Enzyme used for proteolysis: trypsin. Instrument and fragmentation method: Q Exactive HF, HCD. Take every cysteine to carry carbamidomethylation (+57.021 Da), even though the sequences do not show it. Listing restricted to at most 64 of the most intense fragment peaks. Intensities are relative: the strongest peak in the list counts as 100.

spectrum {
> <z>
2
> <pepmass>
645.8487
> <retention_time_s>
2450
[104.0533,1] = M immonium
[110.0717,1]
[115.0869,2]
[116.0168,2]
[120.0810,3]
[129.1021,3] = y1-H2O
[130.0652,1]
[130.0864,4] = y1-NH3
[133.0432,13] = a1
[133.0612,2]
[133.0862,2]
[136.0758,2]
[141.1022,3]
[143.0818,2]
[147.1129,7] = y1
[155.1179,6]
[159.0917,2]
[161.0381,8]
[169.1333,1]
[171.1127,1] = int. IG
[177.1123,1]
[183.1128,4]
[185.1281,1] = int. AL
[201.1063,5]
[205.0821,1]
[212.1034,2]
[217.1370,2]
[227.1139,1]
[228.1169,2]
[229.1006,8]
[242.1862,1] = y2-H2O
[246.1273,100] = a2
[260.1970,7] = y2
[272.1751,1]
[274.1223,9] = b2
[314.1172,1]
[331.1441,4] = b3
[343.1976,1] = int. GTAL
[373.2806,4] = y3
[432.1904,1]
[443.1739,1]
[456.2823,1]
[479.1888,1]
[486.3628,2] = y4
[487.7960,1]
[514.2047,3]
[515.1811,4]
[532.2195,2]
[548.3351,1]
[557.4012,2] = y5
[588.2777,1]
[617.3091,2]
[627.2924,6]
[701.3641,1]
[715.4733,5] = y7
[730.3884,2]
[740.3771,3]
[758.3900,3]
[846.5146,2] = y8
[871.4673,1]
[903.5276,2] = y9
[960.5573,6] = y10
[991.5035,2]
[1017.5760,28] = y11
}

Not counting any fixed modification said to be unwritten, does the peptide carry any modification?
Modifications to report: none.

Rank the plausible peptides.
CIGGGMGTALILK (99%)